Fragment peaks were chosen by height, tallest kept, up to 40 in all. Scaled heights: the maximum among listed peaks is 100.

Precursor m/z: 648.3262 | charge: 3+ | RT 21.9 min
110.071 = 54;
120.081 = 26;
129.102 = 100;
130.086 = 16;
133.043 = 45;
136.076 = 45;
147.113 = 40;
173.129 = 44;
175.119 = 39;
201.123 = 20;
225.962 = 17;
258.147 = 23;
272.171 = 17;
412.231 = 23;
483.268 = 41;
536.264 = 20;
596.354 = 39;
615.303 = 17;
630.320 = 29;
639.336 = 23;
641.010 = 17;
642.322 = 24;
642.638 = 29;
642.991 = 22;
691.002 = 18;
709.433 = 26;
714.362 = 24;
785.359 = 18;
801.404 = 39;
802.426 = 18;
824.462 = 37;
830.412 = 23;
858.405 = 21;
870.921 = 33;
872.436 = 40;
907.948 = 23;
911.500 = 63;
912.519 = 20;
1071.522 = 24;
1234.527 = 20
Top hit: KVEELDSAC[Carbamidomethyl]SDLLAHQK - confident
PTMs: carbamidomethylation on C9 | Molecular formula: C81H135N23O30S | Calculated monoisotopic mass: 1941.9466 Da | Explained intensity: 66% | Backbone bonds with an ion: 12 of 16 | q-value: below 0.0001 | Neutral mass: 1941.957 Da | Order not shown by the fragments: E3-D6, H15-Q16
Fragment assignments:
110.071 = 54 imm(H);
120.081 = 26 none;
129.102 = 100 y1-H2O;
130.086 = 16 y1-NH3;
133.043 = 45 imm(C(cam));
136.076 = 45 none;
147.113 = 40 y1;
173.129 = 44 none;
175.119 = 39 none;
201.123 = 20 none;
225.962 = 17 none;
258.147 = 23 y2-NH3;
272.171 = 17 none;
412.231 = 23 y3;
483.268 = 41 y4;
536.264 = 20 y9²⁺;
596.354 = 39 y5;
615.303 = 17 y11²⁺;
630.320 = 29 none;
639.336 = 23 none;
641.010 = 17 none;
642.322 = 24 prec-H2O³⁺;
642.638 = 29 prec-NH3³⁺;
642.991 = 22 none;
691.002 = 18 none;
709.433 = 26 y6;
714.362 = 24 b6;
785.359 = 18 y14-NH3²⁺;
801.404 = 39 b7;
802.426 = 18 none;
824.462 = 37 y7;
830.412 = 23 none;
858.405 = 21 y15²⁺;
870.921 = 33 none;
872.436 = 40 b8;
907.948 = 23 y16²⁺;
911.500 = 63 y8;
912.519 = 20 none;
1071.522 = 24 y9;
1234.527 = 20 b11

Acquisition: This sample is of Scophthalmus maximus origin. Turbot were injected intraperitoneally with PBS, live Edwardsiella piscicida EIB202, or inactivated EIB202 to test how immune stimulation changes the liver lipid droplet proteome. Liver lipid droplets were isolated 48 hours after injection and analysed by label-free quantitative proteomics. Sample details: material: liver lipid droplets; time: 48 hours post-injection; treatment: PBS injection (control). Digestion: trypsin. The spectra come from Q Exactive HF, and fragmentation was by HCD.